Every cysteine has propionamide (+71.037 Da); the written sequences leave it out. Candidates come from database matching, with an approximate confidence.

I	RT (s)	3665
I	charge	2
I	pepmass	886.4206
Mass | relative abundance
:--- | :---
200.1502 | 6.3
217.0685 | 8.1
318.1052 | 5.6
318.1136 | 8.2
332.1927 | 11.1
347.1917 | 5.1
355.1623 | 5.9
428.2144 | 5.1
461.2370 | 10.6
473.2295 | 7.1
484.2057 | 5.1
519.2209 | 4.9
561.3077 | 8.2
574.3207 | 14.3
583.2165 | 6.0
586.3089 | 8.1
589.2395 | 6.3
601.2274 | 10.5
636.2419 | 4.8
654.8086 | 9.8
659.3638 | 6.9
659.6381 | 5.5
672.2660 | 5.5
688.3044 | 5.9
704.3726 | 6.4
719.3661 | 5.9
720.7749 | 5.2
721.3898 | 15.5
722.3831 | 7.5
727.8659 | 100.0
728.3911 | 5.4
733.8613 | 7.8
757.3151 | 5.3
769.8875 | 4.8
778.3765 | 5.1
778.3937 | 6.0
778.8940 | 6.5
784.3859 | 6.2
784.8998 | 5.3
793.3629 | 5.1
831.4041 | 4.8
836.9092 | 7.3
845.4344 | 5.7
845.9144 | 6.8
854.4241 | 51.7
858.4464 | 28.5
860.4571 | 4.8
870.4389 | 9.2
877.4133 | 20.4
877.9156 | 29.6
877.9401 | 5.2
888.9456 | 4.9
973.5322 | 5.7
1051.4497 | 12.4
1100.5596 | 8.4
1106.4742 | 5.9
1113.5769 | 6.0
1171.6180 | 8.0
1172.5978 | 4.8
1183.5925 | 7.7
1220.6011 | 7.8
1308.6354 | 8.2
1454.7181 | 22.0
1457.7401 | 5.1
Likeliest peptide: (fo)-GMTPGEAEIHFLENAK
Confidence in the match: very likely, 85%
Lower-ranked matches: none
Modified residues: formylation on the N-terminus; Elemental formula: C77H118N20O26S; Monoisotopic mass: 1770.8247 Da; Precursor mass error: +1.1 ppm; Explained intensity: 54%; Protein match: Band 4.1-like protein 1 (EPB41L1, Q9H4G0); Location: 263-278; Protein's organism: Homo sapiens; Neutral mass: 1770.827 Da; Order not shown by the fragments: G1-M2, P4-E6, E8-I9, N14-K16
Fragment ions: b3 = 318.11 | y3 = 332.19 | int(PGEA) = 355.16 | int(LENA) = 428.21 | y4 = 461.24 | int(PGEAE) = 484.21 | y5 = 574.32 | b6-H2O = 583.22 | y10^2 = 586.31 | b6 = 601.23 | b7 = 672.27 | y6 = 721.39 | y13^2 = 727.87 | y14-NH3^2 = 769.89 | y14^2 = 778.39 | y14^2 13C = 778.89 | y7 = 858.45 | prec-H2O^2 = 877.41 | prec-NH3^2 = 877.92 | b10 = 1051.45 | y9 = 1100.56 | y10 = 1171.62 | y13 = 1454.72

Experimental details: Sample source (organism): Homo sapiens. Recorded for this sample: material: cerebral cortex; clinical group: chronic traumatic encephalopathy; extract: sarkosyl-insoluble fraction. Enzyme: trypsin. Instrument of acquisition: timsTOF Pro.